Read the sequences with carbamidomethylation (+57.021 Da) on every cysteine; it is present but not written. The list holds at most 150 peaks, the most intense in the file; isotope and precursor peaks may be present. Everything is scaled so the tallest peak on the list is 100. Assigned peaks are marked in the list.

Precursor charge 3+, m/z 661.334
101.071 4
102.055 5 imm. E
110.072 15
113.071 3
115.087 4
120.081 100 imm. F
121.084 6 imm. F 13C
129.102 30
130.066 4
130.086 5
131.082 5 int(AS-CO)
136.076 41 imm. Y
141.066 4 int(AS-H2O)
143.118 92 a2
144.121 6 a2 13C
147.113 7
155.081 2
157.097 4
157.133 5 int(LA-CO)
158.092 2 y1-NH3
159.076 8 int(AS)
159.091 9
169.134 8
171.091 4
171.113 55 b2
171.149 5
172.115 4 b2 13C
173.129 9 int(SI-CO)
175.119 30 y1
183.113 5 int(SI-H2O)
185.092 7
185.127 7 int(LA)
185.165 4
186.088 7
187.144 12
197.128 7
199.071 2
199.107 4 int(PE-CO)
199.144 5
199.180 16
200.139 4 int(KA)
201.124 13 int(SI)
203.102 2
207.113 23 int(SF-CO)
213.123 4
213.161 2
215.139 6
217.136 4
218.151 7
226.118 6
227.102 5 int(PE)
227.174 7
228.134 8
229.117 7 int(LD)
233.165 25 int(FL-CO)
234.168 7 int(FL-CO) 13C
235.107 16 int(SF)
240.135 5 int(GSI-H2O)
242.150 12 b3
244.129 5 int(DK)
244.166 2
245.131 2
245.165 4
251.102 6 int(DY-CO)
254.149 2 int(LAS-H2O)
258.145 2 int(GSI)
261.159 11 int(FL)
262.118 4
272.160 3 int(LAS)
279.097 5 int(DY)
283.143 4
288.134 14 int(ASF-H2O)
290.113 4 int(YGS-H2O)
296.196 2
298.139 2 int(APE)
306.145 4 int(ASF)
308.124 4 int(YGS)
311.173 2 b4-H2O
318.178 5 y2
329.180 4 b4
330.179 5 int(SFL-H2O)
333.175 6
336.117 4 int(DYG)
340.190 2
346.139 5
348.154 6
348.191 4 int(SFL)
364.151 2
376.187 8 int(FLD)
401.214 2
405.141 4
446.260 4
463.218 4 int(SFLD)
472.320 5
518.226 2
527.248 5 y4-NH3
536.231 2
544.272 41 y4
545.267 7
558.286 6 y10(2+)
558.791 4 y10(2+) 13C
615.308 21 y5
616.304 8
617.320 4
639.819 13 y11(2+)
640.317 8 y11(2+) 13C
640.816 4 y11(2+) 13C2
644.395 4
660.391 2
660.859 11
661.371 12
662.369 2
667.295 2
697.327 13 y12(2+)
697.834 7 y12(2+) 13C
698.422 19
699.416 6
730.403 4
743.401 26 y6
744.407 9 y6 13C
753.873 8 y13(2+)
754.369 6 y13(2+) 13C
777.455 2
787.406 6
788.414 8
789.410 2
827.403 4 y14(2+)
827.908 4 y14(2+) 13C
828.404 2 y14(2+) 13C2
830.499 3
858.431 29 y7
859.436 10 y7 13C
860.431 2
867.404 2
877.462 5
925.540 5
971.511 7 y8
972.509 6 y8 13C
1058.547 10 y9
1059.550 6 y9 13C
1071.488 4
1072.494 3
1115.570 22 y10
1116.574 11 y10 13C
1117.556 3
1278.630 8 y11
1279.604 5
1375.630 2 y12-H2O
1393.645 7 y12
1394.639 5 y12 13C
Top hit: GLASFLDYGSIDKAPEE[+14.0157]R (confidence 80%) or GLASFLDYGSIDKAPE[+14.0157]ER (confidence 5%)
Source protein: Elongation factor Tu (NCU03737, Q1K7X3); Residues: 75-92; Protein's organism: Neurospora crassa

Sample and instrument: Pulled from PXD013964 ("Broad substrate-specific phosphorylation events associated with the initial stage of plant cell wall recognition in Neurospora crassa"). Organism: Neurospora crassa. The sample: strain: FGSC 2489; genotype: wild type; medium: Vogel's salts, pre-grown on 2% sucrose; treatment: glucomannodextrins; dose: 2 mM; time: 2 minute. Enzyme: trypsin. MS instrument: Q Exactive.